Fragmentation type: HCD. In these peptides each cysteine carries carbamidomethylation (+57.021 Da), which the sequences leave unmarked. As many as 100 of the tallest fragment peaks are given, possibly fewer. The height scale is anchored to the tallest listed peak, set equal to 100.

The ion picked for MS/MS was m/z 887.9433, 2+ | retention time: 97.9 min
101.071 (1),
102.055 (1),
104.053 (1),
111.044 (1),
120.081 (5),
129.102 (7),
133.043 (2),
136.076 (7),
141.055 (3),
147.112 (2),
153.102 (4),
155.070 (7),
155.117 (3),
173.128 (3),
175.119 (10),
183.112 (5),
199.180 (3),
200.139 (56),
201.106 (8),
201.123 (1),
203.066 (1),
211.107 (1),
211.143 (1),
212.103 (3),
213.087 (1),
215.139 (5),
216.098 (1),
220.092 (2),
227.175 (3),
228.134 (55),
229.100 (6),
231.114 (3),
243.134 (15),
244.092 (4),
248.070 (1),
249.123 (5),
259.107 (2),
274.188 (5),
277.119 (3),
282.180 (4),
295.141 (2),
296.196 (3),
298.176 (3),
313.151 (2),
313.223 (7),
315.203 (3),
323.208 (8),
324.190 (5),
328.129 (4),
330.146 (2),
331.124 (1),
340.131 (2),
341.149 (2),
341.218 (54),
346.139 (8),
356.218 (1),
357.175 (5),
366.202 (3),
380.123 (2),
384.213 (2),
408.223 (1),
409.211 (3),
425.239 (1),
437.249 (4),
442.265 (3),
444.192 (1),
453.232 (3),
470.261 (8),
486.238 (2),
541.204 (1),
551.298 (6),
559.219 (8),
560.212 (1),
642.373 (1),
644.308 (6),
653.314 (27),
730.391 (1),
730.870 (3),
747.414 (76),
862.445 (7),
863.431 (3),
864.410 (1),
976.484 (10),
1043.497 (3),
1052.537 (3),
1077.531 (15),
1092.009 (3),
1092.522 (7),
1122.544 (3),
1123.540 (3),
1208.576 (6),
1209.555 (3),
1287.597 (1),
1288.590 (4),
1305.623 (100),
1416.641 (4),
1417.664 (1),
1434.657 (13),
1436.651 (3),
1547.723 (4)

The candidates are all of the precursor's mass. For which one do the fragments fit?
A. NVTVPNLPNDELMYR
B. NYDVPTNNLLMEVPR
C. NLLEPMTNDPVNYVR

C
Looking at matched b and y ions, we get 2 for A, 1 for B and 15 for C.

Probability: 0.99
Ions assigned: imm E = 102.055, imm M = 104.053, imm Y = 136.076, y(1) = 175.119, int LL-CO = 199.180, a(2) = 200.139, int PM-CO = 201.106, b(2)-NH3 = 211.107, int DP = 213.087, int LE-CO = 215.139, int TN = 216.098, int LL = 227.175, b(2) = 228.134, int PM = 229.100, int LE = 243.134, y(2) = 274.188, a(3) = 313.223, b(3)-H2O = 323.208, b(3)-NH3 = 324.190, int PMT = 330.146, int TND = 331.124, b(3) = 341.218, int LLE = 356.218, y(3) = 437.249, a(4) = 442.265, int PMTN = 444.192, b(4)-NH3 = 453.232, b(4) = 470.261, y(4) = 551.298, int PMTND = 559.219, y(11)-H2O 2+ = 644.308, y(11) 2+ = 653.314, y(6)-NH3 = 730.391, y(6) = 747.414, y(7) = 862.445, y(8) = 976.484, y(9) = 1077.531, y(10) = 1208.576, y(11)-NH3 = 1288.590, y(11) = 1305.623, y(12) = 1434.657